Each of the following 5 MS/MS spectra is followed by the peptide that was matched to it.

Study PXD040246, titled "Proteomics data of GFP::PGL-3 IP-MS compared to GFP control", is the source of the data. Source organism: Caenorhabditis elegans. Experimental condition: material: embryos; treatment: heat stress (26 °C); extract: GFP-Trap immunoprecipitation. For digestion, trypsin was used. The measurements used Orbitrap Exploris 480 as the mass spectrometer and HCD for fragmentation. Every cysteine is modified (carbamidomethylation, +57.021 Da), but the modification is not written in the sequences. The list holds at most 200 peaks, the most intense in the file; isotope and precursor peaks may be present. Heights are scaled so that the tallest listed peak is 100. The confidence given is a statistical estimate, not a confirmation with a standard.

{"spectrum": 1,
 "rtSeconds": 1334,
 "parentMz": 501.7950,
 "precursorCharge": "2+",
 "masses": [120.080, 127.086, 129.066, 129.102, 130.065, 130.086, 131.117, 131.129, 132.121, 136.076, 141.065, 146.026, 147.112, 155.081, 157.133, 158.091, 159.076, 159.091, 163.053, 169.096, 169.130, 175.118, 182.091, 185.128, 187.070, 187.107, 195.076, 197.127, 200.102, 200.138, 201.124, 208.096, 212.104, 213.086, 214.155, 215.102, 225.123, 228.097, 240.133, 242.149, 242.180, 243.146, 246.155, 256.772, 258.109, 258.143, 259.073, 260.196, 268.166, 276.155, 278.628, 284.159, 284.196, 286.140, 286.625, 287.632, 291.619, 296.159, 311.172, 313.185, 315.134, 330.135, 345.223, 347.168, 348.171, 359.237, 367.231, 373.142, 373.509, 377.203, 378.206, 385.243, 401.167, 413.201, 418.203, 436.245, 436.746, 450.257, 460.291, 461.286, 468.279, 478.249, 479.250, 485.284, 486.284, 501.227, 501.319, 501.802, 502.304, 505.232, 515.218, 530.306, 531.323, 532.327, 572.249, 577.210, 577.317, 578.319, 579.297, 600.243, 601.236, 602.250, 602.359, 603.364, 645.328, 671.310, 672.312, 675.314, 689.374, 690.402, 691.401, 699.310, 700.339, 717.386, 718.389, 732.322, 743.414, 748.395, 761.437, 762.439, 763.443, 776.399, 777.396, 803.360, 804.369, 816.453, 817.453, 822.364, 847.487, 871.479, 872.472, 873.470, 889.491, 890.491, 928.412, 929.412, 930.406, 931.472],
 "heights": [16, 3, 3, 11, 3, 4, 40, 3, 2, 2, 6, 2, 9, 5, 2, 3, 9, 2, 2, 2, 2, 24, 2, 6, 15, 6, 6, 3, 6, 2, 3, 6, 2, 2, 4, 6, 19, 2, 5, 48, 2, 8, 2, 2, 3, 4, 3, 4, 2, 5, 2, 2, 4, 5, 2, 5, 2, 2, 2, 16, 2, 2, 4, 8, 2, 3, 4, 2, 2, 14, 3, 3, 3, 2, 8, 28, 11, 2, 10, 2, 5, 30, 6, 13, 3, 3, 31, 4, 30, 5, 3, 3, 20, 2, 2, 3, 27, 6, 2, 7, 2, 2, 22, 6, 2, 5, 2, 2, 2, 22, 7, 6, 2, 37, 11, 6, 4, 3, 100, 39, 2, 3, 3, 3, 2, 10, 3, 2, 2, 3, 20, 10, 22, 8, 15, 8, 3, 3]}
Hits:
1. IQAIVTTEK - 99%
Molecular formula: C44H79N11O15
Annotation: 147.112 -> y1 +K; 276.155 -> y2 +E; 377.203 -> y3 +T; 478.249 -> y4 +T; 577.317 -> y5 +V; 690.402 -> y6 +I; 761.437 -> y7 +A; 889.491 -> y8 +Q; 242.149 -> b2 +IQ; 313.185 -> b3 +A; 129.102 -> y1-H2O; 130.086 -> y1-NH3; 258.143 -> y2-H2O; 871.479 -> y8-H2O; 872.472 -> y8-NH3; 436.245 -> y8-H2O²⁺; 225.123 -> b2-NH3; 296.159 -> b3-NH3; 214.155 -> a2; 157.133 -> int AI-CO; 185.128 -> int AI; 200.102 -> int QA; 201.124 -> int VT; 284.196 -> int AIV; 385.243 -> int AIVT; 378.206 -> y3 M+1; 436.746 -> y8-H2O²⁺ M+1; 479.250 -> y4 M+1; 578.319 -> y5 M+1; 691.401 -> y6 M+1; 762.439 -> y7 M+1; 763.443 -> y7 M+2; 873.470 -> y8-NH3 M+1; 890.491 -> y8 M+1

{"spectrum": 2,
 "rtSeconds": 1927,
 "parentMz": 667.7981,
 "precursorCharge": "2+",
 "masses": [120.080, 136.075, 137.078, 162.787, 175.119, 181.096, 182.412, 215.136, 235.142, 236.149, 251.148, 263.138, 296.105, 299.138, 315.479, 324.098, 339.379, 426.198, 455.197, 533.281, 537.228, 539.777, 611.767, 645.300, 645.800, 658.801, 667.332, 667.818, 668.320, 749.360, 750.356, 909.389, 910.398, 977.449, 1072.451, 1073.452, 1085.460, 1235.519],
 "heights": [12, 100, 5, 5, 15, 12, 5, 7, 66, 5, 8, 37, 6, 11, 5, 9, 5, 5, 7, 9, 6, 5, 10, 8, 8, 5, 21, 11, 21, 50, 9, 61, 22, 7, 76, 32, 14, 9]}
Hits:
1. VYYCSENLMR - 99%
Molecular formula: C57H87N15O18S2
Annotation: 175.119 -> y1 +R; 533.281 -> y4 +NLM; 749.360 -> y6 +SE; 909.389 -> y7 +C; 455.197 -> y7²⁺; 1072.451 -> y8 +Y; 1235.519 -> y9 +Y; 263.138 -> b2 +VY; 426.198 -> b3 +Y; 645.300 -> y5-NH3; 235.142 -> a2; 296.105 -> int YC-CO; 324.098 -> int YC; 136.075 -> imm(Y); 137.078 -> imm(Y) M+1; 750.356 -> y6 M+1; 910.398 -> y7 M+1; 1073.452 -> y8 M+1

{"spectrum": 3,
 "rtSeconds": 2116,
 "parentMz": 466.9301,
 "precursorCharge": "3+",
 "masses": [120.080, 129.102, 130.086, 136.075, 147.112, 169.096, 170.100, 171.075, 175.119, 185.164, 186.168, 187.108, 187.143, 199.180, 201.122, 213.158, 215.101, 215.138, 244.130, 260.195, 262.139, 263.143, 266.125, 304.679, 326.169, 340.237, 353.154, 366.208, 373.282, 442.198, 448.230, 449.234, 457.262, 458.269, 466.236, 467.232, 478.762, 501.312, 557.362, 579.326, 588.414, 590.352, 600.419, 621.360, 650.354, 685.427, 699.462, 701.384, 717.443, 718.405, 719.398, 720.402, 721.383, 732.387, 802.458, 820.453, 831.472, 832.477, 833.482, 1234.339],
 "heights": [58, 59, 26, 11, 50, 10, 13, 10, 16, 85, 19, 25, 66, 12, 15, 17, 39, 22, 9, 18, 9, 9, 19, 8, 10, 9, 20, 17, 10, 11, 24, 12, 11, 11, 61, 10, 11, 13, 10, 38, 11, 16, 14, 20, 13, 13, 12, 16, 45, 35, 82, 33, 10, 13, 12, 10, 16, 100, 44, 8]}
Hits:
1. HQSLLAQTM[+15.9949]LIK - 99%
Molecular formula: C61H107N17O18S
Annotation: 147.112 -> y1 +K; 260.195 -> y2 +I; 373.282 -> y3 +L; 187.143 -> y3²⁺; 621.360 -> y5 +TM[+15.9949]; 820.453 -> y7 +AQ; 266.125 -> b2 +HQ; 353.154 -> b3 +S; 579.326 -> b5 +LL; 650.354 -> b6 +A; 129.102 -> y1-H2O; 130.086 -> y1-NH3; 557.362 -> y5-CH4SO; 732.387 -> y6-NH3; 366.208 -> y6-H2O²⁺; 458.269 -> y8-H2O²⁺; 448.230 -> b4-H2O; 449.234 -> b4-H2O M+1

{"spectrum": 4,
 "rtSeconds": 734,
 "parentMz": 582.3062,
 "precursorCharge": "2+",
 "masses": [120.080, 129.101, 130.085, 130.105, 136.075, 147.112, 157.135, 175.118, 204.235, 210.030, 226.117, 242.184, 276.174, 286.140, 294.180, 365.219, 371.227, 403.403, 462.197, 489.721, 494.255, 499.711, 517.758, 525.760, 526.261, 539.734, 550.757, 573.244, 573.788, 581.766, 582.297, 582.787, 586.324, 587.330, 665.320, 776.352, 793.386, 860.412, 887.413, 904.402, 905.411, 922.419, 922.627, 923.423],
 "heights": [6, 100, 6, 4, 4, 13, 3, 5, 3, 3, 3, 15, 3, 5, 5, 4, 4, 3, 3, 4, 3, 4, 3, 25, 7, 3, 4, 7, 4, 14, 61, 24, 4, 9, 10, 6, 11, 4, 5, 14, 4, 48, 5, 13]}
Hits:
1. LKEQGNEAFK - 99%
Molecular formula: C51H82N14O17
Annotation: 147.112 -> y1 +K; 294.180 -> y2 +F; 365.219 -> y3 +A; 494.255 -> y4 +E; 665.320 -> y6 +GN; 793.386 -> y7 +Q; 922.419 -> y8 +E; 525.760 -> y9²⁺ +K; 242.184 -> b2 +LK; 371.227 -> b3 +E; 129.101 -> y1-H2O; 130.085 -> y1-NH3; 776.352 -> y7-NH3; 904.402 -> y8-H2O; 573.788 -> precursor-NH3²⁺; 462.197 -> int NEAF; 120.080 -> imm(F); 130.105 -> y1-H2O M+1; 526.261 -> y9²⁺ M+1; 905.411 -> y8-H2O M+1; 923.423 -> y8 M+1

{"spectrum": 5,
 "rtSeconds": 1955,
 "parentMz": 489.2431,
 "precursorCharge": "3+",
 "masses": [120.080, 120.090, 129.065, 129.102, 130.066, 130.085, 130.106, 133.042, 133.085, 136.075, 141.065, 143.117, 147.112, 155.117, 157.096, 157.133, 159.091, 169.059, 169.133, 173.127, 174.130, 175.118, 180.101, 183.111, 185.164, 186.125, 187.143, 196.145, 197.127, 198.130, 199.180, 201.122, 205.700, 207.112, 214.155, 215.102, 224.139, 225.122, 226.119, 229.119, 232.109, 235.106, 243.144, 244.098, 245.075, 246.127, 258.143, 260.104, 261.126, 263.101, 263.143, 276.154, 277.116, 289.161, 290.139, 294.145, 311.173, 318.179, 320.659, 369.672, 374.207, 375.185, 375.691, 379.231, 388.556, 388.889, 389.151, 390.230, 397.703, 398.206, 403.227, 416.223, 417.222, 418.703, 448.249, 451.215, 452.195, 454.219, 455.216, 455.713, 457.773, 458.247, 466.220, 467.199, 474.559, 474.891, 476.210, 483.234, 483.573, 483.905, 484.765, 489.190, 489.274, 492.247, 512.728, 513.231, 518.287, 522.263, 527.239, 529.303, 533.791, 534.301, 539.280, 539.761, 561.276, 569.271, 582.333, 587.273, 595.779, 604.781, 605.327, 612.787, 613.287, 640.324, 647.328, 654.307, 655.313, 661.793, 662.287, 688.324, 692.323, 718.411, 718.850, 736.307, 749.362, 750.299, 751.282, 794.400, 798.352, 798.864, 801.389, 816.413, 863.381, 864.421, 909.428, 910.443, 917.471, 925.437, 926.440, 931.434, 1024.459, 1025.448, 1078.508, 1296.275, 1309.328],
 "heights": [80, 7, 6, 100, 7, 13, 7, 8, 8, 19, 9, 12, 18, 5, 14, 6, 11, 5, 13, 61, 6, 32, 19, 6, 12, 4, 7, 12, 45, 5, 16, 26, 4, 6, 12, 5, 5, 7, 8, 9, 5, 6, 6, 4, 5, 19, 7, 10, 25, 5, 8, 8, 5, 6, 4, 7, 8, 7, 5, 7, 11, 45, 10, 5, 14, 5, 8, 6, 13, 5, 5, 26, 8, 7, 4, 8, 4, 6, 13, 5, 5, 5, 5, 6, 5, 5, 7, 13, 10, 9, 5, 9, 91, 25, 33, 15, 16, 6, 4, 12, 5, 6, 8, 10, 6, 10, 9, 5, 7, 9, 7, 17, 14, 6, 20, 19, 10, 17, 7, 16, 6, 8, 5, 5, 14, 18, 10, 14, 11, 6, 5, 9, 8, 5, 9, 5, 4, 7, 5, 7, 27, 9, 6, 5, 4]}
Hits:
1. QLSIDDFENKEK - 99%
Molecular formula: C63H100N16O24
Annotation: 147.112 -> y1 +K; 276.154 -> y2 +E; 518.287 -> y4 +NK; 647.328 -> y5 +E; 794.400 -> y6 +F; 397.703 -> y6²⁺; 909.428 -> y7 +D; 455.216 -> y7²⁺; 1024.459 -> y8 +D; 512.728 -> y8²⁺; 569.271 -> y9²⁺ +I; 612.787 -> y10²⁺ +S; 595.779 -> b10²⁺; 129.102 -> y1-H2O; 130.085 -> y1-NH3; 258.143 -> y2-H2O; 130.066 -> y2-NH3²⁺; 224.139 -> b2-H2O; 225.122 -> b2-NH3; 311.173 -> b3-H2O; 539.280 -> b5-H2O; 654.307 -> b6-H2O; 587.273 -> b10-NH3²⁺; 214.155 -> a2; 483.234 -> precursor-H2O³⁺; 120.080 -> imm(F); 130.106 -> y1-H2O M+1; 398.206 -> y6²⁺ M+1; 455.713 -> y7²⁺ M+1; 513.231 -> y8²⁺ M+1; 613.287 -> y10²⁺ M+1; 655.313 -> b6-H2O M+1